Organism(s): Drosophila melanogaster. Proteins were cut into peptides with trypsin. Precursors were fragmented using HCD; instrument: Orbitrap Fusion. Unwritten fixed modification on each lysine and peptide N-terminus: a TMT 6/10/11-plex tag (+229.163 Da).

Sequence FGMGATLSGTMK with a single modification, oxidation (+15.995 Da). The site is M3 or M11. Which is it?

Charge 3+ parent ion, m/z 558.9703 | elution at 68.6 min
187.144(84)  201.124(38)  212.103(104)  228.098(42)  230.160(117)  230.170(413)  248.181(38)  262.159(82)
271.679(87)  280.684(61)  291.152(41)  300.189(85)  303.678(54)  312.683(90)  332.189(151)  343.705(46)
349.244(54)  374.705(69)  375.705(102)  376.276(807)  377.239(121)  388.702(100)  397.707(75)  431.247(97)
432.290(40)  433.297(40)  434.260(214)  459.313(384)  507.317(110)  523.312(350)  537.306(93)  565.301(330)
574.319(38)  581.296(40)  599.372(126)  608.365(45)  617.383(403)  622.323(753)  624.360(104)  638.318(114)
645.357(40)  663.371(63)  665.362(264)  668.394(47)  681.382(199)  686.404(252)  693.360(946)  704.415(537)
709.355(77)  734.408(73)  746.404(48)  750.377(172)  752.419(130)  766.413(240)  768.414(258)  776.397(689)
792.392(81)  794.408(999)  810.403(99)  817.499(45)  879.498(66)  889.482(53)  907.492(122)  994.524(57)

The site is M11: FGMGATLSGTM(ox)K. The site that agrees with b4 at 622.323, b5 at 693.360 and b6 at 794.408 is M11 and not M3.

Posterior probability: 0.99
Annotation: int(LS) (201.124), y2-CH4SO++ (230.160), cleaved tag (230.170), y2++ (262.159), y3-CH4SO++ (280.684), y3-H2O++ (303.678), y3++ (312.683), y4-H2O++ (332.189), a1 (349.244), y5-H2O++ (375.705), y1 (376.276), b1 (377.239), b2 (434.260), y2-CH4SO (459.313), y2 (523.312), a3 (537.306), b3 (565.301), y4-CH4SO (617.383), b4 (622.323), y3 (624.360), y4-H2O (663.371), a5 (665.362), y4 (681.382), b5 (693.360), y5-CH4SO (704.415), a6 (766.413), y5 (768.414), b6-H2O (776.397), b6 (794.408), y6-CH4SO (817.499), a7 (879.498), b7-H2O (889.482), b7 (907.492), b8 (994.524)